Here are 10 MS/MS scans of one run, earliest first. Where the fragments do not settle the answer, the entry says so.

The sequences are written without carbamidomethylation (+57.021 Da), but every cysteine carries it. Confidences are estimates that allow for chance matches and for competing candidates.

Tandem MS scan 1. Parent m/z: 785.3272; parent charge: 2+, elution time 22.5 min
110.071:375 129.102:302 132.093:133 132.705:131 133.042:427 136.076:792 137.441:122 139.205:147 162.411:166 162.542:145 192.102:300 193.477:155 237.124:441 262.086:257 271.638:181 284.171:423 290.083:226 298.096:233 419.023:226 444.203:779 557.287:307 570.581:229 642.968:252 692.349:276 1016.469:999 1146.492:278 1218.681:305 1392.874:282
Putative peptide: YTCECDALLCHK
Conf.: good, 90%
Modified residues: only the fixed ones; Monoisotopic mass: 1568.6422 Da; Mass error: -1.5 ppm; Precursor neutral mass: 1568.640 Da; Stretches of unproven order: Y1-E4, C5-L8, H11-K12
Fragment annotation:
110.071 375 imm(H)
129.102 302 y1-H2O
132.093 133 ?
132.705 131 ?
133.042 427 imm(C(cam))
136.076 792 imm(Y)
137.441 122 ?
139.205 147 ?
162.411 166 ?
162.542 145 ?
192.102 300 ?
193.477 155 ?
237.124 441 a2
262.086 257 int(TC)
271.638 181 ?
284.171 423 y2
290.083 226 ?
298.096 233 int(CH)
419.023 226 ?
444.203 779 y3
557.287 307 y4
570.581 229 ?
642.968 252 ?
692.349 276 ?
1016.469 999 y8
1146.492 278 ?
1218.681 305 ?
1392.874 282 ?

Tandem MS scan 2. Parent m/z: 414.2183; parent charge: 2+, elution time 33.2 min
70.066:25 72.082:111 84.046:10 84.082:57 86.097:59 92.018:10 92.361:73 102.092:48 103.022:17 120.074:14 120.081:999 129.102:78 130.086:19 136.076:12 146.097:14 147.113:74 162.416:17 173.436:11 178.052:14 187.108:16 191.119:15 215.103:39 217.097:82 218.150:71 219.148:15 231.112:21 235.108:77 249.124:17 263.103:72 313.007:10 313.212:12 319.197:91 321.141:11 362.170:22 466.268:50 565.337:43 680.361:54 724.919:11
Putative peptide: FDVFTAK
Conf.: firm, 99%
Modified residues: none; Monoisotopic mass: 826.4225 Da; Mass error: -0.6 ppm; Precursor neutral mass: 826.422 Da; Stretches of unproven order: none
Fragment annotation:
70.066 25 ?
72.082 111 imm(V)
84.046 10 ?
84.082 57 imm(K-NH3)
86.097 59 ?
92.018 10 ?
92.361 73 ?
102.092 48 ?
103.022 17 ?
120.074 14 ?
120.081 999 imm(F)
129.102 78 y1-H2O
130.086 19 y1-NH3
136.076 12 ?
146.097 14 ?
147.113 74 y1
162.416 17 ?
173.436 11 ?
178.052 14 ?
187.108 16 int(DV-CO)
191.119 15 ?
215.103 39 int(DV)
217.097 82 ?
218.150 71 y2
219.148 15 ?
231.112 21 int(FT-H2O)
235.108 77 a2
249.124 17 int(FT)
263.103 72 b2
313.007 10 ?
313.212 12 ?
319.197 91 y3
321.141 11 ?
362.170 22 b3
466.268 50 y4
565.337 43 y5
680.361 54 y6
724.919 11 ?

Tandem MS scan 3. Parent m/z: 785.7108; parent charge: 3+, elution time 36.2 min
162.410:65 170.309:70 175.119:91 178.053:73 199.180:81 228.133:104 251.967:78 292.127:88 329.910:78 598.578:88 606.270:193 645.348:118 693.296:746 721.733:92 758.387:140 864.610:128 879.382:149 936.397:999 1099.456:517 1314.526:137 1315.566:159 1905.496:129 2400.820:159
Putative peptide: LTKSPCALVASQYGWSGNMER
Conf.: good, 90%
Modified residues: only the fixed ones; Monoisotopic mass: 2354.1147 Da; Mass error: -1.8 ppm; Precursor neutral mass: 2354.111 Da; Stretches of unproven order: L1-A7, L8-Q12, G17-E20
Fragment annotation:
162.410 65 ?
170.309 70 ?
175.119 91 y1
178.053 73 ?
199.180 81 ?
228.133 104 ?
251.967 78 ?
292.127 88 int(QY)
329.910 78 ?
598.578 88 ?
606.270 193 y5
645.348 118 ?
693.296 746 y6
721.733 92 ?
758.387 140 b7
864.610 128 ?
879.382 149 y7
936.397 999 y8
1099.456 517 y9
1314.526 137 ?
1315.566 159 ?
1905.496 129 ?
2400.820 159 ?

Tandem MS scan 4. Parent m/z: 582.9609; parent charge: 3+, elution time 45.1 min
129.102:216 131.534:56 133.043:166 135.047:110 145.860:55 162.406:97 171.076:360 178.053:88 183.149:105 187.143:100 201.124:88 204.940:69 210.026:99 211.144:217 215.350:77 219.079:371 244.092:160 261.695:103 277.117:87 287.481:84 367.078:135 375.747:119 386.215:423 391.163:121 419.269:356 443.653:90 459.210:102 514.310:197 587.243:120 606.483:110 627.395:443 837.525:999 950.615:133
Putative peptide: DMCNEFLPIIKPGGR
Conf.: good, 90%
Modified residues: only the fixed ones; Monoisotopic mass: 1745.8593 Da; Mass error: +0.9 ppm; Precursor neutral mass: 1745.861 Da; Stretches of unproven order: D1-F6, P8-I9, P12-R15
Fragment annotation:
129.102 216 ?
131.534 56 ?
133.043 166 imm(C(cam))
135.047 110 ?
145.860 55 ?
162.406 97 ?
171.076 360 ?
178.053 88 ?
183.149 105 int(LP-CO)
187.143 100 ?
201.124 88 ?
204.940 69 ?
210.026 99 ?
211.144 217 int(LP)
215.350 77 ?
219.079 371 a2
244.092 160 int(NE)
261.695 103 ?
277.117 87 int(EF)
287.481 84 ?
367.078 135 ?
375.747 119 ?
386.215 423 y4
391.163 121 int(NEF)
419.269 356 y8^2
443.653 90 ?
459.210 102 ?
514.310 197 y5
587.243 120 ?
606.483 110 ?
627.395 443 y6
837.525 999 y8
950.615 133 y9

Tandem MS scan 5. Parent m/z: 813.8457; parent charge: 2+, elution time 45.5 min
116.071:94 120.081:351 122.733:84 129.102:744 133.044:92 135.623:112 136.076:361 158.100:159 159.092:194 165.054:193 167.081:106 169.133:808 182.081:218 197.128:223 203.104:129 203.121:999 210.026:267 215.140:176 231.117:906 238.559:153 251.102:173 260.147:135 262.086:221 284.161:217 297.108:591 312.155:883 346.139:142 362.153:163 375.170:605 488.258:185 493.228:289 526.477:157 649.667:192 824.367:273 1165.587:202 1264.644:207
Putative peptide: TCLLSEEGDEPVDY
Conf.: good, 90%
Modified residues: only the fixed ones; Monoisotopic mass: 1625.6767 Da; Mass error: +0.1 ppm; Precursor neutral mass: 1625.677 Da; Stretches of unproven order: T1-C2, S5-E10, P11-V12
Fragment annotation:
116.071 94 ?
120.081 351 ?
122.733 84 ?
129.102 744 ?
133.044 92 imm(C(cam))
135.623 112 ?
136.076 361 imm(Y)
158.100 159 ?
159.092 194 ?
165.054 193 ?
167.081 106 ?
169.133 808 ?
182.081 218 y1
197.128 223 ?
203.104 129 ?
203.121 999 ?
210.026 267 ?
215.140 176 ?
231.117 906 ?
238.559 153 ?
251.102 173 ?
260.147 135 ?
262.086 221 b2
284.161 217 ?
297.108 591 y2
312.155 883 int(PVD)
346.139 142 ?
362.153 163 ?
375.170 605 b3
488.258 185 b4
493.228 289 y4
526.477 157 ?
649.667 192 ?
824.367 273 ?
1165.587 202 ?
1264.644 207 ?

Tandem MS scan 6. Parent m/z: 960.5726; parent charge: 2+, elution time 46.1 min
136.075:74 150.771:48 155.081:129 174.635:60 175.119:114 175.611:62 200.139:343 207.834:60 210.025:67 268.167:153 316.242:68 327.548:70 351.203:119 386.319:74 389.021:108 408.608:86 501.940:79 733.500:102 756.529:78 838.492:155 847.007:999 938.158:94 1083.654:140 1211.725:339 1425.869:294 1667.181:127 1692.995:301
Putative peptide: NIPGITLQNVNKLNLLR
Conf.: good, 90%
Modified residues: none; Monoisotopic mass: 1919.1316 Da; Mass error: -0.5 ppm; Precursor neutral mass: 1919.131 Da; Stretches of unproven order: N1-I2, P3-I5, T6-L7, N9-L16
Fragment annotation:
136.075 74 ?
150.771 48 ?
155.081 129 int(PG)
174.635 60 ?
175.119 114 y1
175.611 62 ?
200.139 343 a2
207.834 60 ?
210.025 67 ?
268.167 153 int(IPG)
316.242 68 ?
327.548 70 ?
351.203 119 ?
386.319 74 ?
389.021 108 ?
408.608 86 ?
501.940 79 ?
733.500 102 ?
756.529 78 ?
838.492 155 y15-NH3^2
847.007 999 y15^2
938.158 94 ?
1083.654 140 y9
1211.725 339 y10
1425.869 294 y12
1667.181 127 ?
1692.995 301 y15

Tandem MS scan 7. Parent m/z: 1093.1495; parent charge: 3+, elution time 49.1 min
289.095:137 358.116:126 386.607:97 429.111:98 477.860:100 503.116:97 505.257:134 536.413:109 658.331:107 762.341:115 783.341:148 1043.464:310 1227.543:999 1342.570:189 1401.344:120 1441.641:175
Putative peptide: QCSIINSDVFAACQNQVDPSPYYDACVR
Conf.: good, 90%
Modified residues: only the fixed ones; Monoisotopic mass: 3276.4274 Da; Mass error: -0.2 ppm; Precursor neutral mass: 3276.427 Da; Stretches of unproven order: Q1-C2, S3-Q16, P19-S20, P21-Y22, Y23-D24, A25-R28
Fragment annotation:
289.095 137 b2
358.116 126 b3-H2O
386.607 97 ?
429.111 98 ?
477.860 100 ?
503.116 97 ?
505.257 134 y4
536.413 109 ?
658.331 107 ?
762.341 115 ?
783.341 148 y6
1043.464 310 y8
1227.543 999 y10
1342.570 189 y11
1401.344 120 ?
1441.641 175 y12

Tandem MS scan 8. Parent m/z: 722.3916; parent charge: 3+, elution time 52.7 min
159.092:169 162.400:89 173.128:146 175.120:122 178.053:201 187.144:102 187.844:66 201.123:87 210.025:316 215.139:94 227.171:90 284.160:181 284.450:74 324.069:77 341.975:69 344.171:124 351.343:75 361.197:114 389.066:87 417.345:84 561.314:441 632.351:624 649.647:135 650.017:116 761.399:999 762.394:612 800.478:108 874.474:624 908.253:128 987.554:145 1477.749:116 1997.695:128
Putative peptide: LSTIQKQYTDLLEASLWR
Conf.: good, 90%
Modified residues: none; Monoisotopic mass: 2164.1528 Da; Mass error: +0.1 ppm; Precursor neutral mass: 2164.153 Da; Stretches of unproven order: L1-S2, T3-D10, S15-L16
Fragment annotation:
159.092 169 imm(W)
162.400 89 ?
173.128 146 a2
175.120 122 y1
178.053 201 ?
187.144 102 int(TI-CO)
187.844 66 ?
201.123 87 b2
210.025 316 ?
215.139 94 int(TI)
227.171 90 ?
284.160 181 b3-H2O
284.450 74 ?
324.069 77 ?
341.975 69 ?
344.171 124 y2-NH3
351.343 75 ?
361.197 114 y2
389.066 87 ?
417.345 84 ?
561.314 441 y4
632.351 624 y5
649.647 135 ?
650.017 116 ?
761.399 999 y6
762.394 612 ?
800.478 108 ?
874.474 624 y7
908.253 128 ?
987.554 145 y8
1477.749 116 y12-NH3
1997.695 128 ?

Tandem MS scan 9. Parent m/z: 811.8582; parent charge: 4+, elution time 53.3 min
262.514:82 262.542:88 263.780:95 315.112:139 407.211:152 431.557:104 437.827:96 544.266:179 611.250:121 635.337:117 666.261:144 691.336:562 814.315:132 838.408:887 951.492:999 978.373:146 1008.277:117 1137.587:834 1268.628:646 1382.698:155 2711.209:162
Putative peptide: ATCASNSGHPTTCCSAAELMSVLFFHTMR
Conf.: good, 90%
Modified residues: only the fixed ones; Monoisotopic mass: 3243.4028 Da; Mass error: +0.3 ppm; Precursor neutral mass: 3243.404 Da; Stretches of unproven order: A1-L19, S21-V22, T27-R29
Fragment annotation:
262.514 82 ?
262.542 88 ?
263.780 95 ?
315.112 139 b3-H2O
407.211 152 y3
431.557 104 ?
437.827 96 ?
544.266 179 y4
611.250 121 ?
635.337 117 ?
666.261 144 ?
691.336 562 y5
814.315 132 ?
838.408 887 y6
951.492 999 y7
978.373 146 ?
1008.277 117 ?
1137.587 834 y9
1268.628 646 y10
1382.698 155 ?
2711.209 162 ?

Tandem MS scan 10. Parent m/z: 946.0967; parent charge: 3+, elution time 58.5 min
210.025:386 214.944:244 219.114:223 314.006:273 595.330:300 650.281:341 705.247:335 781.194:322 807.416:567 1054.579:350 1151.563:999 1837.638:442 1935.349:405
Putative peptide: LDSSNNQGYEWIFMAWSPDHSPVR
Conf.: tentative, 60%
Precursor neutral mass: 2835.268 Da
Fragment annotation:
210.025 386 ?
214.944 244 ?
219.114 223 ?
314.006 273 ?
595.330 300 y5
650.281 341 ?
705.247 335 ?
781.194 322 ?
807.416 567 y7
1054.579 350 ?
1151.563 999 y10
1837.638 442 ?
1935.349 405 ?

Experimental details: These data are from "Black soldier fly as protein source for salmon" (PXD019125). Sample from Salmo salar. The sample: material: skin mucus; time: 7 weeks of feeding. The proteins underwent trypsin digestion. The peptide ions were fragmented by HCD; the mass spectrometer was Q Exactive.